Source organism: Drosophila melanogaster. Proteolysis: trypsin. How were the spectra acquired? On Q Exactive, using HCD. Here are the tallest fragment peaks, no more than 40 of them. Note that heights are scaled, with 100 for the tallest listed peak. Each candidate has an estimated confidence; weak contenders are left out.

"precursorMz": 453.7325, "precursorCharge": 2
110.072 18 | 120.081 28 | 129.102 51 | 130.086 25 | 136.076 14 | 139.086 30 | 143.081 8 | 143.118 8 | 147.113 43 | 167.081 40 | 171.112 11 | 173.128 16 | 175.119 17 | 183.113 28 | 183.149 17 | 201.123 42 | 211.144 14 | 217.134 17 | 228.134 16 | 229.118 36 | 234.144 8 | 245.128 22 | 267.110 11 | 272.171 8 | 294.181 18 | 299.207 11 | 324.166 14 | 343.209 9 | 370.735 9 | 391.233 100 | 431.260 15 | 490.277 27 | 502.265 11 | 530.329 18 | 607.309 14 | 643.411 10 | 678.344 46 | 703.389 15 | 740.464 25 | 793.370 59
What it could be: {"LDASEPFK": "confident, 99%"}
Modified residues: none; Theoretical neutral mass: 905.4494 Da; Mass error: +1.1 ppm; Cleavages seen: 6 of 7; Source protein: U3 small nucleolar ribonucleoprotein protein IMP3 (mRpS4, Q7JZ53); Observed mass: 905.450 Da
Identified fragments:
110.072 18 "?" | 120.081 28 "imm(F)" | 129.102 51 "y1-H2O" | 130.086 25 "y1-NH3" | 136.076 14 "?" | 139.086 30 "?" | 143.081 8 "?" | 143.118 8 "?" | 147.113 43 "y1" | 167.081 40 "?" | 171.112 11 "?" | 173.128 16 "?" | 175.119 17 "?" | 183.113 28 "?" | 183.149 17 "?" | 201.123 42 "a2" | 211.144 14 "?" | 217.134 17 "PF-CO internal" | 228.134 16 "?" | 229.118 36 "b2" | 234.144 8 "?" | 245.128 22 "PF internal" | 267.110 11 "?" | 272.171 8 "?" | 294.181 18 "y2" | 299.207 11 "?" | 324.166 14 "?" | 343.209 9 "?" | 370.735 9 "?" | 391.233 100 "y3" | 431.260 15 "?" | 490.277 27 "?" | 502.265 11 "y4-H2O" | 530.329 18 "?" | 607.309 14 "y5" | 643.411 10 "?" | 678.344 46 "y6" | 703.389 15 "?" | 740.464 25 "?" | 793.370 59 "y7"